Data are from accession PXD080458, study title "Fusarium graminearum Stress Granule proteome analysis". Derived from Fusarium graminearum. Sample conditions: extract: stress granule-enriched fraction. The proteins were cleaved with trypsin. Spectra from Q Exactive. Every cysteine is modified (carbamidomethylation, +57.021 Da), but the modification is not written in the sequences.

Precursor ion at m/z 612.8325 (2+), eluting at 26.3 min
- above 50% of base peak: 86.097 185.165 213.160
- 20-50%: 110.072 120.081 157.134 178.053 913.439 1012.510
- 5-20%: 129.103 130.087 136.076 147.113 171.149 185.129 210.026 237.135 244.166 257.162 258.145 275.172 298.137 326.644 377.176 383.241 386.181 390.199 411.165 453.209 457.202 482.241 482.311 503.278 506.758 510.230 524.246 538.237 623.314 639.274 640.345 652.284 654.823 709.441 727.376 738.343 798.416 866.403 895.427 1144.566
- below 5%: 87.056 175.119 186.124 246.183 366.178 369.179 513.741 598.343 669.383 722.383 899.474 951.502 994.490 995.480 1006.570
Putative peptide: LVVDASHIDQK [99%]
Elemental formula: C53H89N15O18
Monoisotopic mass: 1223.6510 Da
Error: -0.5 ppm
Cleavages seen: 9 of 10
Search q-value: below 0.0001
Stretches of unproven order: L1-V2
Interpreted peaks:
| m/z | ion |
|---|---|
| 147.113 | y1 |
| 275.172 | y2 |
| 390.199 | y3 |
| 640.345 | y5 |
| 727.376 | y6 |
| 798.416 | y7 |
| 913.439 | y8 |
| 1012.510 | y9 |
| 506.758 | y9 2+ |
| 213.160 | b2 |
| 722.383 | b7 |
| 129.103 | y1-H2O |
| 130.087 | y1-NH3 |
| 257.162 | y2-H2O |
| 258.145 | y2-NH3 |
| 623.314 | y5-NH3 |
| 895.427 | y8-H2O |
| 994.490 | y9-H2O |
| 995.480 | y9-NH3 |
| 185.165 | a2 |
| 366.178 | int(HID) |
| 411.165 | int(DASH) |
| 453.209 | int(SHID) |
| 86.097 | Imm-L/I |
| 110.072 | Imm-H |